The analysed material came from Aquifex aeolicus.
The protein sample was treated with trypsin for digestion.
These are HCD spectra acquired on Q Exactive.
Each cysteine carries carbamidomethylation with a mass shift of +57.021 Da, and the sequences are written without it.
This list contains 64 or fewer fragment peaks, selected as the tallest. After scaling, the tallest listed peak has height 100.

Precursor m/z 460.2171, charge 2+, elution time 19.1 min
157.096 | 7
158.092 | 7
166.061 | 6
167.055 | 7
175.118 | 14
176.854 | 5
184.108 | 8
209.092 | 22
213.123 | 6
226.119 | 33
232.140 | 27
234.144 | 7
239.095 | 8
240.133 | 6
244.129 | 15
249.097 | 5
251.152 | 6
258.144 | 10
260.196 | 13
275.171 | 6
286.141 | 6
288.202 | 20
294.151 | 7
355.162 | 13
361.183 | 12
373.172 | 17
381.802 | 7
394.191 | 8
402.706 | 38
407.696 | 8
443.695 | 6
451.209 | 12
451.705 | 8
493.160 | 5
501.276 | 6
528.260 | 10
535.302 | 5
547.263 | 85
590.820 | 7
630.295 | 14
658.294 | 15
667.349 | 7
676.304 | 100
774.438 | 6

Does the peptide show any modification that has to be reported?
No, there is none to report.

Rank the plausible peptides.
{"DKEWEGR": "99%"}

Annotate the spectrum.
mz,ion
158.092,y1-NH3
175.118,y1
226.119,b2-H2O
232.140,y2
240.133,KE-H2O internal
244.129,b2
258.144,KE internal
355.162,b3-H2O
361.183,y3
373.172,b3
394.191,y6-NH3++
402.706,y6++
451.209,precursor-H2O++
451.705,precursor-NH3++
547.263,y4
658.294,y5-H2O
676.304,y5

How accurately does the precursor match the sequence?
Theoretical m/z = 460.2170, thus error = +0.1 ppm.

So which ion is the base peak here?
The signal at m/z 676.304 corresponds to y5, namely the last 5 residues (EWEGR), charge 1+.